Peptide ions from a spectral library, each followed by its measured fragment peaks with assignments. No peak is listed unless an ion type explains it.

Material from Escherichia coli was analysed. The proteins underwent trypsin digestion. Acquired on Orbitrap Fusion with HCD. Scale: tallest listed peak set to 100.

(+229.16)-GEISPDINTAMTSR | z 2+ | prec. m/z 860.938
158.092:14.0 <y1-NH3>
175.119:100.0 <y1>
388.245:31.0 <a2>
416.240:98.9 <b2>
501.329:12.3 <a3>
529.324:45.9 <b3>
616.356:48.9 <b4>
828.435:92.3 <b6>
851.930:31.2 <precursor-H2O++>
893.450:79.5 <y8>
941.517:18.5 <b7>
1055.558:14.1 <b8>
1105.528:48.7 <y10>
1192.559:35.3 <y11>
1305.644:11.3 <y12>
Posterior probability: 0.90